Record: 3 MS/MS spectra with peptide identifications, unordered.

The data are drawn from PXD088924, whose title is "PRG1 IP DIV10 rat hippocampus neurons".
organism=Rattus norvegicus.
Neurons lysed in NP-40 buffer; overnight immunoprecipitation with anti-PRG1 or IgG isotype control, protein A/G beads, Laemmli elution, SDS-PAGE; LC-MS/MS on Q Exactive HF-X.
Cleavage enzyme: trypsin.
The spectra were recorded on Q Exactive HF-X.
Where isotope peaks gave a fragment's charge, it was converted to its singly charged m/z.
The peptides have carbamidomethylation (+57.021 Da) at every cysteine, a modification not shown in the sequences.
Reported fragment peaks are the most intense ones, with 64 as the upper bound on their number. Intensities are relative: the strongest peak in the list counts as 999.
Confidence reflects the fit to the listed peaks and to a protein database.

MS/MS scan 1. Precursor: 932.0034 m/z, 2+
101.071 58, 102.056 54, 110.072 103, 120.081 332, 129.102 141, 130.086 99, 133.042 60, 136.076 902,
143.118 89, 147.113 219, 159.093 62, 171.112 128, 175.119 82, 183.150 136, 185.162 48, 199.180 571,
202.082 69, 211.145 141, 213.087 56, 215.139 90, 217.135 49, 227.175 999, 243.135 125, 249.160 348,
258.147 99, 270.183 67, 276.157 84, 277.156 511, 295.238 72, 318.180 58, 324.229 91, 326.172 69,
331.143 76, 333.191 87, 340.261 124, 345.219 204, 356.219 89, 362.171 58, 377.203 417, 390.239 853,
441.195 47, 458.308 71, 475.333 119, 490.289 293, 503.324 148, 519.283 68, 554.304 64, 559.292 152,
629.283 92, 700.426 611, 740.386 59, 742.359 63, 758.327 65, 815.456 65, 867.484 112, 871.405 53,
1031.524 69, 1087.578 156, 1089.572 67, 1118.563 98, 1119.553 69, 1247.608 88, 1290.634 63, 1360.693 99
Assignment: LLYLLESTDDPIITEK (99%)
Mods: none; Chemical formula: C85H139N17O29; Bond coverage: 12 of 15; Order taken from the database: T8-D9, P11-I12
Peak annotations: 227.18 b(2) | 136.08 Imm-Y | 390.24 b(3) | 700.43 y(6) | 199.18 a(2) | 277.16 internal LY | 377.20 y(3) | 249.16 internal LY-CO | 490.29 y(4) | 147.11 y(1) | 503.32 b(4) | 211.15 internal PI | 129.10 y(1)-H2O | 183.15 internal PI-CO | 243.14 internal LE | 475.33 a(4) | 258.15 y(2)-H2O | 130.09 y(1)-NH3 | 1360.69 y(12) | 1118.56 y(10) | 324.23 internal PII | 215.14 internal IT | 356.22 internal LLE | 1247.61 y(11) | 276.16 y(2) | 326.17 internal DPI | 1031.52 y(9) | 519.28 internal YLLE | 815.46 y(7) | 213.09 internal DP | 102.06 Imm-E

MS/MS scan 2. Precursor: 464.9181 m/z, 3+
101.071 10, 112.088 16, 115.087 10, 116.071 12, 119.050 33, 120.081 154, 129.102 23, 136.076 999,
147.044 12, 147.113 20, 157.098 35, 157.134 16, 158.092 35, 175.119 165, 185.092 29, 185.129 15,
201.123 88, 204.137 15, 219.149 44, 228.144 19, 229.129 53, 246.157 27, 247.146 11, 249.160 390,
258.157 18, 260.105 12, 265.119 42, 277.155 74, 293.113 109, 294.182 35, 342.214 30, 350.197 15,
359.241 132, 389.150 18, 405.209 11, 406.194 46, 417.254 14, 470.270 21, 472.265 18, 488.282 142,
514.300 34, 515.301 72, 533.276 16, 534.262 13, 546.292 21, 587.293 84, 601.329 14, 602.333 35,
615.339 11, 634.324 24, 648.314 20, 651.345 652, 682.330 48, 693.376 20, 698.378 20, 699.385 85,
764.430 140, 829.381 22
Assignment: RAPFDLFENRK (85%)
Mods: none; Chemical formula: C63H97N19O17; Bond coverage: 7 of 10; Order taken from the database: R1-A2, P3-F4, N9-R10
Peak annotations: 120.08 Imm-F | 587.29 b(5) | 129.10 y(1)-H2O | 546.29 y(4) | 147.11 y(1) | 693.38 y(5) | 228.14 b(2) | 472.27 b(4) | 112.09 Imm-R-NH3 | 417.25 y(3)

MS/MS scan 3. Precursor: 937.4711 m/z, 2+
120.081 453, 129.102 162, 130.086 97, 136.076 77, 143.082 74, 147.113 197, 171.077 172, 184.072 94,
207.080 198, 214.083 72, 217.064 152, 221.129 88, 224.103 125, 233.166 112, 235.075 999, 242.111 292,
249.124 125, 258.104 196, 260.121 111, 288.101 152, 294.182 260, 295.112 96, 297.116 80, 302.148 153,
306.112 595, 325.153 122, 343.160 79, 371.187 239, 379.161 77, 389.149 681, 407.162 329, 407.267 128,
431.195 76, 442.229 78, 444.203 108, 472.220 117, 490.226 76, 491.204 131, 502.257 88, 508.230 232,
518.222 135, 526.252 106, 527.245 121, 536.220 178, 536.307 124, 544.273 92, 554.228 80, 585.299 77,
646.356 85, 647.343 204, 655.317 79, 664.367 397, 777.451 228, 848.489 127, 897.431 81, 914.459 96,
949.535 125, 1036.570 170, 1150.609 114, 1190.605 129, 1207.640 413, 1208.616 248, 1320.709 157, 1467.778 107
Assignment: M(+15.99)SATFIGNSTAIQELFK (99%)
Mods: oxidation on M1; Chemical formula: C83H132N20O27S; Bond coverage: 15 of 16; Order taken from the database: M1-S2
Peak annotations: 235.08 b(2) | 389.15 b(4)-H2O | 306.11 b(3) | 120.08 Imm-F | 1207.64 y(11) | 664.37 y(5) | 407.16 b(4) | 294.18 y(2) | 777.45 y(6) | 647.34 y(5)-NH3 | 207.08 a(2) | 147.11 y(1) | 536.22 b(5)-H2O | 171.08 b(2)-CH4SO | 1036.57 y(9) | 129.10 y(1)-H2O | 1320.71 y(12) | 288.10 b(3)-H2O | 217.06 b(2)-H2O | 1190.61 y(11)-NH3 | 407.27 y(3) | 848.49 y(7) | 249.12 internal TF | 949.54 y(8) | 536.31 y(4) | 1150.61 y(10) | 1467.78 y(13) | 130.09 y(1)-NH3 | 221.13 internal TF-CO | 646.36 y(5)-H2O | 554.23 b(5) | 343.16 b(4)-CH4SO | 442.23 internal AIQE | 490.23 b(5)-CH4SO